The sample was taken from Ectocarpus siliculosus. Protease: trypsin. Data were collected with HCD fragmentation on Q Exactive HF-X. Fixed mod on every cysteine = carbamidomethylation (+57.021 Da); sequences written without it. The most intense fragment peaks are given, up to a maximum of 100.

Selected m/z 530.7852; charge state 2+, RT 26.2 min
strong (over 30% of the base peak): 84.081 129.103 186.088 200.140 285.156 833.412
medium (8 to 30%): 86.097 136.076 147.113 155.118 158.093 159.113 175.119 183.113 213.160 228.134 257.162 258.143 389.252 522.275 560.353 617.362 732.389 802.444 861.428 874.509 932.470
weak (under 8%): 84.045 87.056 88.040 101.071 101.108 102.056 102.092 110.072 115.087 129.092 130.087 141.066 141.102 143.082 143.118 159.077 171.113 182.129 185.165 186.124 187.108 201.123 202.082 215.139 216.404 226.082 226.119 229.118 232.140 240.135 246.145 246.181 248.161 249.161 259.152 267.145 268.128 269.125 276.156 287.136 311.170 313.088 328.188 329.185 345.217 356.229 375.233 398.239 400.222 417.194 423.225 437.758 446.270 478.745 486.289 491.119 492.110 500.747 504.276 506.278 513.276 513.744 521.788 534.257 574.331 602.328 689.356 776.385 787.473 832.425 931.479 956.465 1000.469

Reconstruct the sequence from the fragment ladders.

The precursor's neutral mass is 1059.556 Da, given m/z 530.7852 and charge 2+.

y ladder as read from the C-terminus, with water plus a proton (19.018) as the base:
y1 175.119: +156.101 = R
y3 389.252: +214.133 = possibly L/I + T (order not shown)
y4 504.276: +115.024 = D
y5 617.362: +113.086 = L/I
y6 732.389: +115.027 = D
y7 861.428: +129.039 = E
y8 932.470: +71.042 = A
MH+ minus the last y ion: 128.09 = K

b-ion ladder, read starting at the N-terminus, from a single proton (1.007):
b2 200.140: +199.133 = possibly A + K (order not shown)
b3 329.185: +129.045 = E

Putting the steps together: KAEDLD{214.133}R. This is not a full sequence. L = Leu or Ile.

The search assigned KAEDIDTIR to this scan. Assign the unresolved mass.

The gap of 214.133 is TI, calculated 214.132.
Calculated mass 1059.556 Da; observed 1059.556 Da.

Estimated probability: 99%
Assignments: 84.081: K-NH3 immonium; 200.140: b2+; 175.119: y1+; 932.470: y8+; 86.097: L/I immonium; 861.428: y7+; 522.275: parent-NH3++; 183.113: b2-NH3+; 158.093: y1-NH3+; 617.362: y5+; 389.252: y3+; 732.389: y6+; 88.040: D immonium; 101.108: a1+; 84.045: E-H2O immonium; 504.276: y4+; 102.056: E immonium; 329.185: b3+; 311.170: b3-H2O+; 182.129: b2-H2O+